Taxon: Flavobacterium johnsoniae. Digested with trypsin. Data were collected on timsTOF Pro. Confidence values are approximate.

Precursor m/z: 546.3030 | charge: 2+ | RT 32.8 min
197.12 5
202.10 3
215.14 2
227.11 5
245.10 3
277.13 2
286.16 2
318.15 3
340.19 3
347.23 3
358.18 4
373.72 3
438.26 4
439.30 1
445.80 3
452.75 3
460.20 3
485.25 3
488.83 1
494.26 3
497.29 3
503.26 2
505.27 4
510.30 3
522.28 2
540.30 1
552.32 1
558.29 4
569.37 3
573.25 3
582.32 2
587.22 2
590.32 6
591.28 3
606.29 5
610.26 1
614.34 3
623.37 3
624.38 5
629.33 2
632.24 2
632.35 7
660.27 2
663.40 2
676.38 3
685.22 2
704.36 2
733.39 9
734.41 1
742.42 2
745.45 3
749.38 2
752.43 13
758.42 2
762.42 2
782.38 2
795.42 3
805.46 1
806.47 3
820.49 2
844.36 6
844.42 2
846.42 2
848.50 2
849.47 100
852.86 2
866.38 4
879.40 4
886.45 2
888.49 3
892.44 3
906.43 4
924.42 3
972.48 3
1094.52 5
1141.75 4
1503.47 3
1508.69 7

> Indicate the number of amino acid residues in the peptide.
Length: 9 residues.

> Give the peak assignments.
347.23 → y3 +SIK
510.30 → y4 +Y
623.37 → y5 +I
752.43 → y6 +E
849.47 → y7 +P
340.19 → b3 +LEP
582.32 → b5 +EI
734.41 → y6-H2O
215.14 → a2
503.26 → PEIY internal

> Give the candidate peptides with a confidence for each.
LEPEIYSIK, probability 0.99

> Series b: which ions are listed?
b3 and b5.

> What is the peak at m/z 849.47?
At m/z 849.47 the ion is y7, which denotes the last 7 residues (PEIYSIK), charge 1+.

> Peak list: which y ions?
y3, y4, y5, y6 and y7.